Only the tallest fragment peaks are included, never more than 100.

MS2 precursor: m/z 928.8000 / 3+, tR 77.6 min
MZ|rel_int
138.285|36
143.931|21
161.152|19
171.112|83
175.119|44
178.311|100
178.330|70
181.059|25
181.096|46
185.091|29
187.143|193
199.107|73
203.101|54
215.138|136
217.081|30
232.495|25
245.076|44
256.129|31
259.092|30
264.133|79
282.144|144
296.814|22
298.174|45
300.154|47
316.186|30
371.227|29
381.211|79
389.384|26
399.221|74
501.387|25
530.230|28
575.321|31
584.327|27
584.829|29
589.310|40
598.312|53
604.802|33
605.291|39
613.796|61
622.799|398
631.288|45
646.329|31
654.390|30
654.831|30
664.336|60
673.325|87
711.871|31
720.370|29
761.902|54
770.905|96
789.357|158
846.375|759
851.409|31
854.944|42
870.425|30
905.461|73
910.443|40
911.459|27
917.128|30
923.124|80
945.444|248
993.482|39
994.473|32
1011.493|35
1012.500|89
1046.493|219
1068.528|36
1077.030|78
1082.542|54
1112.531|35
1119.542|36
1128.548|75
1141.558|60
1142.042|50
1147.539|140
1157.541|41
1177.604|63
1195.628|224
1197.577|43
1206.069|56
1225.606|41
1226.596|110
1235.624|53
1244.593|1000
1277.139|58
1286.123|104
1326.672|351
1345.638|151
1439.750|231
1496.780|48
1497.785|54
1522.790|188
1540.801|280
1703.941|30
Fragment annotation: y1 at 175.119, y4 at 631.288, y6 at 789.357, y7 at 846.375, y8 at 945.444, y9 at 1046.493, y10 at 1147.539, y11 at 1244.593, y11++ at 622.799, y12 at 1345.638, y12++ at 673.325, b2 at 215.138, b3 at 316.186, b11 at 1082.542, b12 at 1195.628, b13 at 1326.672, b14 at 1439.750, b15 at 1540.801, b15++ at 770.905, y11-H2O++ at 613.796, b3-H2O at 298.174, b4-H2O at 399.221, b12-H2O++ at 589.310, b13-H2O++ at 654.831, b15-H2O at 1522.790, b15-H2O++ at 761.902, a2 at 187.143, precursor-NH3+++ at 923.124, int. TP-CO at 171.112, int. TP-H2O at 181.096, int. TT-H2O at 185.091, int. TP at 199.107, int. TT at 203.101, int. TPT-H2O at 282.144, int. TPT at 300.154
Sequences that fit:
1) TLTTLAAADHSLMLTPTTVGGTEC(+125.05)VR (99%)
PTMs: N-ethylmaleimide on C24
Chemical formula: C118H198N32O41S2
Cleavages seen: 14 of 25
Order taken from the database: T1-L2, T4-S11, G21-T22, E23-V25

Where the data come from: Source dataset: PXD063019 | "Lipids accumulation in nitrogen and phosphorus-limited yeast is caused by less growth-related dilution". Species listed for the study: Yarrowia lipolytica and Rhodotorula toruloides. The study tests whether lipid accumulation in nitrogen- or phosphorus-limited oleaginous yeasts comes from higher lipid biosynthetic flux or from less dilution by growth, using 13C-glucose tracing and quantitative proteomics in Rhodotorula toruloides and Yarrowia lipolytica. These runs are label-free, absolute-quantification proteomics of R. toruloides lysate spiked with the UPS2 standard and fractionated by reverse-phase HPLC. Experimental condition: strain: IFO0880; material: cells; method: label-free data-dependent acquisition, Orbitrap Fusion Lumos. The peptides result from digestion with trypsin. Note that fragmentation was by HCD.